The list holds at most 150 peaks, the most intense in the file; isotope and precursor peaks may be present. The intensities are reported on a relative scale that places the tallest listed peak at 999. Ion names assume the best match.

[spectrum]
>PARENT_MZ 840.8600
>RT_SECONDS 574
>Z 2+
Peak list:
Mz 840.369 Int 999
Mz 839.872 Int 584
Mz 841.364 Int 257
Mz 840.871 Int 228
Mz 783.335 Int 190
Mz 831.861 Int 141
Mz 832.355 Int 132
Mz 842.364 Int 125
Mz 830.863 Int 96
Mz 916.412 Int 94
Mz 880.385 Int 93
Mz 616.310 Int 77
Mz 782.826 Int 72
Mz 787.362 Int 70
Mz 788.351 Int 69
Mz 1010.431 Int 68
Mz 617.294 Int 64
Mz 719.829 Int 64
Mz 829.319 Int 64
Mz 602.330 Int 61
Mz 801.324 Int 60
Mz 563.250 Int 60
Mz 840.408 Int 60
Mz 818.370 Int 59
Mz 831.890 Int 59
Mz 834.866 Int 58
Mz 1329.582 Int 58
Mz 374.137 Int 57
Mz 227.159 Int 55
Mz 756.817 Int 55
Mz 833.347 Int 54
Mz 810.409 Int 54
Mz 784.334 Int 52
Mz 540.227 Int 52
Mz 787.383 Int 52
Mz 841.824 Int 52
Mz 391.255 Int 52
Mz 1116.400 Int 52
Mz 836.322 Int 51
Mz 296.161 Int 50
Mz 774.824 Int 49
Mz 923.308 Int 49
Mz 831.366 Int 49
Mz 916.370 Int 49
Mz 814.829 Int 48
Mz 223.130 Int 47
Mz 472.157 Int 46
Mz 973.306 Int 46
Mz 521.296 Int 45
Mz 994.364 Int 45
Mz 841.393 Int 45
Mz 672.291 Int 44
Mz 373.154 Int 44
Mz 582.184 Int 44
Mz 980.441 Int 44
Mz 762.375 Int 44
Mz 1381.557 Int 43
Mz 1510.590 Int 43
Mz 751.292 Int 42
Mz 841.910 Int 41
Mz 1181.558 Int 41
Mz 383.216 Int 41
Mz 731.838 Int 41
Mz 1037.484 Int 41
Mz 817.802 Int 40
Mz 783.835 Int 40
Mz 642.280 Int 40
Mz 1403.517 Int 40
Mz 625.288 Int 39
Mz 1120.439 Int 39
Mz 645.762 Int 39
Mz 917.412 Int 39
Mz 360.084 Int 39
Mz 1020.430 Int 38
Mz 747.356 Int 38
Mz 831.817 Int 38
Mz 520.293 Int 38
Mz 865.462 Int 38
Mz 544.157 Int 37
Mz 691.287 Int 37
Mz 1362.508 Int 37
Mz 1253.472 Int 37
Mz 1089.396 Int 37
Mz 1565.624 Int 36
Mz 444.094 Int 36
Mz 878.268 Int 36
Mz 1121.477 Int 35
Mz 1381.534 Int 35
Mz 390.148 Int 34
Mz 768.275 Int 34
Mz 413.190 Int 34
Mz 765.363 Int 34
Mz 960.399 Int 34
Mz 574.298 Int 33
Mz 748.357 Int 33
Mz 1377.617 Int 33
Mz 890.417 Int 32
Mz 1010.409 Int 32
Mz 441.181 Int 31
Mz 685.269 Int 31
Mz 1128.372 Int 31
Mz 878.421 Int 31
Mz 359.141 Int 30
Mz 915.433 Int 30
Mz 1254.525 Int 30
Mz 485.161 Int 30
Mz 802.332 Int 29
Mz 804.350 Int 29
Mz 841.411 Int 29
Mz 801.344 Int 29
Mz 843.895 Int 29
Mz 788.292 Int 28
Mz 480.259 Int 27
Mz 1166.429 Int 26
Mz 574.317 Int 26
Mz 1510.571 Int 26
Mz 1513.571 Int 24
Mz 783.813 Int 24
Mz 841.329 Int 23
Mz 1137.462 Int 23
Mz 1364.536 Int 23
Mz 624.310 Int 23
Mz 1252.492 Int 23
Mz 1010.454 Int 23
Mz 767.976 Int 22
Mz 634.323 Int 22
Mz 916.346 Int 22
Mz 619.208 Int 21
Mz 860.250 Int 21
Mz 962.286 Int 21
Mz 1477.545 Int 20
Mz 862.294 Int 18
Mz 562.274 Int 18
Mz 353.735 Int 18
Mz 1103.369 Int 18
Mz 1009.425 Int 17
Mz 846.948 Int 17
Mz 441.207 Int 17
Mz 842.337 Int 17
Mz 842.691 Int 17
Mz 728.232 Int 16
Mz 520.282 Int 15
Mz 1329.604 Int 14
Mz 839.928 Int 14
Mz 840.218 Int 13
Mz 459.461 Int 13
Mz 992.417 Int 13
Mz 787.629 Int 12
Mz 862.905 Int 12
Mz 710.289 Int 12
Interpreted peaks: none
Candidate peptides: unassigned
Neutral mass: 1679.705 Da

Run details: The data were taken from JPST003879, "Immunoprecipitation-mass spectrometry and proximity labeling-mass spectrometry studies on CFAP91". Organism: Mus musculus. The sample: method: nanoLC-MS/MS, timsTOF Pro. Proteins were digested with trypsin.